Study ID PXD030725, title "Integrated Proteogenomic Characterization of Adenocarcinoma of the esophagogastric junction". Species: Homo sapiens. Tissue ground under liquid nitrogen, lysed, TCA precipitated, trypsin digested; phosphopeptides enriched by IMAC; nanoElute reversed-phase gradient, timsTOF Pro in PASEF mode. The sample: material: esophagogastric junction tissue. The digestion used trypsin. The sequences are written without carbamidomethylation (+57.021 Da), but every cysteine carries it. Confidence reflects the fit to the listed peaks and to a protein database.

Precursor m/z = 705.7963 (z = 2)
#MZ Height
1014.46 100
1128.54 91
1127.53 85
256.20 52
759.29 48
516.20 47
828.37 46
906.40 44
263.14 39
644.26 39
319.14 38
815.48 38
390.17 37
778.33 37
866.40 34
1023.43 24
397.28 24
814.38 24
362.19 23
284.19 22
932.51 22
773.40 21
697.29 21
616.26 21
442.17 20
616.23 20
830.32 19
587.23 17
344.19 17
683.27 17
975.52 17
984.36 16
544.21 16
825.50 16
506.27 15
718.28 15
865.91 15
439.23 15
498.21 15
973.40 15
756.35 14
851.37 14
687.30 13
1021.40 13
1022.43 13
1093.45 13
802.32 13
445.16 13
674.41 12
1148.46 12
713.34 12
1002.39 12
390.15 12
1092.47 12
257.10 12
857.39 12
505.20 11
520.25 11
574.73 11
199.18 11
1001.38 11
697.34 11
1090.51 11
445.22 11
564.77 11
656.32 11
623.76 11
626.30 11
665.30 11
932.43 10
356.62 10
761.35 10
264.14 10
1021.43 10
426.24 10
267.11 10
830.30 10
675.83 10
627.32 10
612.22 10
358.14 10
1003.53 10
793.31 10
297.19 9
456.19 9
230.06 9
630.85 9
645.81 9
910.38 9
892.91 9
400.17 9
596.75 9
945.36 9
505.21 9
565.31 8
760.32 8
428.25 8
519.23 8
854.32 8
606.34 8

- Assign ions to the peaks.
  263.14 = y2 | 319.14 = b3 | 390.17 = b4 | 505.20 = b5 | 544.21 = b6-H2O | 574.73 = b11²⁺ | 616.23 = b7-NH3 | 623.76 = y12-NH3²⁺ | 697.29 = p-NH3²⁺ | 778.33 = y6 | 906.40 = y8 | 973.40 = a10 | 984.36 = b10-NH3 | 1001.38 = b10 | 1002.39 = b10+i | 1021.43 = y9 | 1092.47 = y10 | 1148.46 = b11

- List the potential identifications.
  {"FGNADGAACHFPF": 0.99}